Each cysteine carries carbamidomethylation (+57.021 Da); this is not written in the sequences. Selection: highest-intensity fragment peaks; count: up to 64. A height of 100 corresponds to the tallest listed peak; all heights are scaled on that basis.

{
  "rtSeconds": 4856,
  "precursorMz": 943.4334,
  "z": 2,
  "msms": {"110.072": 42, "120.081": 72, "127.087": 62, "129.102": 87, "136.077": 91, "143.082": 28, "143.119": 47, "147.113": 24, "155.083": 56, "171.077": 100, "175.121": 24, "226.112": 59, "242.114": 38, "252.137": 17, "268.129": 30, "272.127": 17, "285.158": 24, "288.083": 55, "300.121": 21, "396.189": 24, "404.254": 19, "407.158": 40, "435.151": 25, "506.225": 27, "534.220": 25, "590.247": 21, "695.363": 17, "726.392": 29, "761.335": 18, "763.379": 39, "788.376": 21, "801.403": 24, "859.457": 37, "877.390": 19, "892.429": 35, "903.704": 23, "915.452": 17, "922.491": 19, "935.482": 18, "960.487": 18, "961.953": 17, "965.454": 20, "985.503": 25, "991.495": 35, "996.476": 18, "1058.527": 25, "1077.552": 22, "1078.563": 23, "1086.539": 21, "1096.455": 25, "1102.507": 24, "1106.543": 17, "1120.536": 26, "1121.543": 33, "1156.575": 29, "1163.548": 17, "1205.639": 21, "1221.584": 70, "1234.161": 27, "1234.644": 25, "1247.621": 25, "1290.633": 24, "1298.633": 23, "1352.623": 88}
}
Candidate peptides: {"GDDFVMTEVENGGMLGSK": "good, 90%"}
Modified residues: none; Cleavages seen: 10 of 17; Species: Pogona vitticeps; Stretches of unproven order: G1-D3, N11-M14, L15-S17
Peak identities: 147.113 is y1; 404.254 is y4; 763.379 is y8; 892.429 is y9; 991.495 is y10; 1120.536 is y11; 1221.584 is y12; 1352.623 is y13; 288.083 is b3; 435.151 is b4; 534.220 is b5; 129.102 is y1-H2O; 1102.507 is y11-H2O; 407.158 is a4; 506.225 is a5; 120.081 is imm(F); 1121.543 is y11 isotope

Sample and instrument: The study's record names Anolis carolinensis and Pogona vitticeps. The study tests whether genes linked to claws (hair keratin homologs and epidermal differentiation complex genes EDYM1 and EDCCs) are expressed as proteins in lizard claws. Claws or claw-bearing toes and skin of the green anole and bearded dragon were compared by shotgun proteomics. The sample: material: back skin. Enzyme used for proteolysis: trypsin. Run on Orbitrap Exploris 480, fragmented with HCD.